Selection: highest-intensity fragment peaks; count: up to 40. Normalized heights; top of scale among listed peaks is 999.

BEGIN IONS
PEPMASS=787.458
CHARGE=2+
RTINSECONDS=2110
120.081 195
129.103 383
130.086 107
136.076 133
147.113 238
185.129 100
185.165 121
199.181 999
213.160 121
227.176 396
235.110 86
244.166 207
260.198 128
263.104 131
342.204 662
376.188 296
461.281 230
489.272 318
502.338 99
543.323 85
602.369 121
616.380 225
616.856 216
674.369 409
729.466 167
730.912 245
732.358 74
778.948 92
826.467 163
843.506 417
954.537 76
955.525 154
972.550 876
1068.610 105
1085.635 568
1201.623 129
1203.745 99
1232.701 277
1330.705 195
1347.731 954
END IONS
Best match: IIDFLENLNNKIK 50%; alternatively LIDFLENLNNKIK 50%
The sequence fits with Ile and with Leu.
Observed mass: 1572.901 Da
Peak annotations for the leading candidate:
| m/z | ion |
|---|---|
| 199.181 | a2 |
| 1347.731 | y11 |
| 972.550 | y8 |
| 342.204 | b3 |
| 1085.635 | y9 |
| 843.506 | y7 |
| 674.369 | y11²⁺ |
| 227.176 | b2 |
| 129.103 | y1-H2O |
| 489.272 | b4 |
| 376.188 | internal-IDF |
| 1232.701 | y10 |
| 730.912 | y12²⁺ |
| 147.113 | y1 |
| 461.281 | a4 |
| 616.380 | y5 |
| 616.856 | y10²⁺ |
| 120.081 | imm F |
| 1330.705 | y11-NH3 |
| 729.466 | y6 |
| 955.525 | y8-NH3 |
| 263.104 | internal-DF |
| 260.198 | y2 |
| 130.086 | y1-NH3 |
| 1068.610 | y9-NH3 |
| 502.338 | y4 |
| 778.948 | prec-NH3²⁺ |
| 235.110 | internal-DF-CO |
| 543.323 | y9²⁺ |
| 954.537 | y8-H2O |

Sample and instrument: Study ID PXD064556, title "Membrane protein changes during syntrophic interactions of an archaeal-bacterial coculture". Organisms in this study: Nitratidesulfovibrio vulgaris str. Hildenborough and Methanococcus maripaludis S2. The sample: treatment: monoculture; material: whole cells; medium: CCMA medium, anaerobic, 37 °C; time: stationary phase. The proteins were cleaved with trypsin. Mass spectrometer: Orbitrap Exploris 480. Fragmentation method: HCD.